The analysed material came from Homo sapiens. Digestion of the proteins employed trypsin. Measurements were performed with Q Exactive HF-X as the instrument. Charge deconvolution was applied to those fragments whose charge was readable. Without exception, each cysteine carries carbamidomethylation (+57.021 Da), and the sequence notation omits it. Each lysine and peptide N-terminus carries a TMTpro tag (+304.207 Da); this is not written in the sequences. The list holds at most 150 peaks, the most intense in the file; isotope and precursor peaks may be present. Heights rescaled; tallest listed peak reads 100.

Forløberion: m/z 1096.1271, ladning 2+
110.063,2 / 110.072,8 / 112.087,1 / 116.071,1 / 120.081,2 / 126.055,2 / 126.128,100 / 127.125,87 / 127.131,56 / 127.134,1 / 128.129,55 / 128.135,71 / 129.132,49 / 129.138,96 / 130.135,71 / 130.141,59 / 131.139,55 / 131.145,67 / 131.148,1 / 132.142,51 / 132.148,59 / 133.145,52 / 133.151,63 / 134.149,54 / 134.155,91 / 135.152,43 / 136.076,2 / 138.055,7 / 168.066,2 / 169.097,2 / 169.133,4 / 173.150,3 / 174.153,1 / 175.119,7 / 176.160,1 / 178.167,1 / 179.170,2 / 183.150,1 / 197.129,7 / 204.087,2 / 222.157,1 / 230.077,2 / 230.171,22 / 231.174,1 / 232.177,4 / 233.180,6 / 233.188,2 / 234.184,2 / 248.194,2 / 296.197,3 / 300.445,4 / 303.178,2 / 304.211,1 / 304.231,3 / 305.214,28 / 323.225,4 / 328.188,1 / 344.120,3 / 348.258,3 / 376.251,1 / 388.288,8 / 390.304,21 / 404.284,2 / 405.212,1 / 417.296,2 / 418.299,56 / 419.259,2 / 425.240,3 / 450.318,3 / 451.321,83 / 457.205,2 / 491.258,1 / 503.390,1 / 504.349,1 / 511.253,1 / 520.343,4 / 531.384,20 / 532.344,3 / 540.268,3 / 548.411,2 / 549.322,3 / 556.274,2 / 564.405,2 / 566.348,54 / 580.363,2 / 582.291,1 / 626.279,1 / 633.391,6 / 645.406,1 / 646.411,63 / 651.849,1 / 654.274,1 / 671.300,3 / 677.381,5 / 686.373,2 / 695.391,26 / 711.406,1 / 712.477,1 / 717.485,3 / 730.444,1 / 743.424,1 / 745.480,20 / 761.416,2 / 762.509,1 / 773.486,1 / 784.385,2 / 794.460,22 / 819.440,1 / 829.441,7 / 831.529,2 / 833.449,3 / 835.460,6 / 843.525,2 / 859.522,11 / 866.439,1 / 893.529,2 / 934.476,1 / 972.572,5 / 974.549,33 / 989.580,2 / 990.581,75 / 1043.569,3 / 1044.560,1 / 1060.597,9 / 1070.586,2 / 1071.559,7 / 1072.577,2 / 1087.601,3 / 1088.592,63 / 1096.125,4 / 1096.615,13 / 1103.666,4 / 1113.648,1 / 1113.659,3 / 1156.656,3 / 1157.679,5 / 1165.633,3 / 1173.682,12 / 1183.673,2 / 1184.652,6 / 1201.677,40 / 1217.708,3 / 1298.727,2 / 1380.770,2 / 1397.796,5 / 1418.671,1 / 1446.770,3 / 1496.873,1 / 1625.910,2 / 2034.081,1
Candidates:
1. ILDVNDNIPVVEN[+0.9840]K (0.99)
Modifications: deamidation on N13
Molecular formula: C85[13C]14H165N19[15N]4O31
Monoisotopic mass: 2190.2393 Da
Precursor mass error: +0.2 ppm
Measured neutral mass: 2190.240 Da
Order not fixed by the main ion series: none
What each peak is: 126.128 -> reporter ion, 129.138 -> reporter ion, 134.155 -> reporter ion, 127.125 -> reporter ion, 451.321 -> y1, 990.581 -> y6, 130.135 -> reporter ion, 128.135 -> reporter ion, 131.145 -> reporter ion, 1088.592 -> b7, 133.151 -> reporter ion, 646.411 -> b3, 132.148 -> reporter ion, 130.141 -> reporter ion, 127.131 -> reporter ion, 418.299 -> b1, 131.139 -> reporter ion, 128.129 -> reporter ion, 134.149 -> reporter ion, 566.348 -> y2, 133.145 -> reporter ion, 132.142 -> reporter ion, 129.132 -> reporter ion, 135.152 -> reporter ion, 1201.677 -> b8, 974.549 -> b6, 305.214 -> cleaved tag, 695.391 -> y3, 794.460 -> y4, 390.304 -> a1, 531.384 -> b2, 745.480 -> b4, 1173.682 -> a8, 859.522 -> b5, 1060.597 -> a7, 1071.559 -> b7-NH3, 197.129 -> int PV, 1184.652 -> b8-NH3, 1397.796 -> b10, 677.381 -> y3-H2O, 972.572 -> y6-H2O, 169.133 -> int PV-CO, 1103.666 -> y7, 1096.125 -> parent^2, 296.197 -> int PVV, 344.120 -> int NDN, 425.240 -> int PVVE, 549.322 -> y2-NH3, 1217.708 -> y8, 717.485 -> a4, 1446.770 -> y10, 540.268 -> int PVVEN[+0.9840], 230.077 -> int ND, 1070.586 -> b7-H2O, 893.529 -> y5, 831.529 -> a5, 457.205 -> int NDNI, 1183.673 -> b8-H2O, 1298.727 -> b9, 1625.910 -> b12, 1380.770 -> b10-NH3, 1496.873 -> b11, 131.148 -> reporter ion, 127.134 -> reporter ion, 328.188 -> int LDV, 503.390 -> a2